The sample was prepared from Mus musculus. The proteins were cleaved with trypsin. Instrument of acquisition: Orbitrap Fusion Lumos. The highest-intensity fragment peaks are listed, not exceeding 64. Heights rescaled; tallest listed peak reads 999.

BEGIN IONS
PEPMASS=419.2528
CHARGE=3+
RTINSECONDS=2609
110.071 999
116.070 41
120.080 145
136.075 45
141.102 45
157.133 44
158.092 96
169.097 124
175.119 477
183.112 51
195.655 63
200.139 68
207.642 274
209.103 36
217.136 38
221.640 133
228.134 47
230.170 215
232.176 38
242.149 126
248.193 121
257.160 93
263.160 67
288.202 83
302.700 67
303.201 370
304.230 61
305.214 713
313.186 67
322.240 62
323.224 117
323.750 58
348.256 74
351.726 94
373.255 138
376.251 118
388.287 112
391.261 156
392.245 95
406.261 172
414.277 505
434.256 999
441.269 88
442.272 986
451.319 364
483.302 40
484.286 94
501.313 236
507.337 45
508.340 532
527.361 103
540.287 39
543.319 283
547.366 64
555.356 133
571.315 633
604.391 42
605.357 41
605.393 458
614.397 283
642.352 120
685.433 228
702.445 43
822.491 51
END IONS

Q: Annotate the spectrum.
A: 175.119 (y1 +R) | 373.255 (y3 +VV) | 501.313 (y4 +Q) | 614.397 (y5 +L) | 685.433 (y6 +A) | 822.491 (y7 +H) | 434.256 (b1 +[TMTpro]-E) | 571.315 (b2 +H) | 642.352 (b3 +A) | 158.092 (y1-NH3) | 257.160 (y2-NH3) | 483.302 (y4-H2O) | 484.286 (y4-NH3) | 406.261 (a1) | 543.319 (a2) | 313.186 (int ALQ) | 110.071 (immonium H) | 305.214 (tag ion)

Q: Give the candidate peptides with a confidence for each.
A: [TMTpro]-EHALQVVR
ID confidence: very strong

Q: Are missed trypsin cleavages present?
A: No missed cleavages.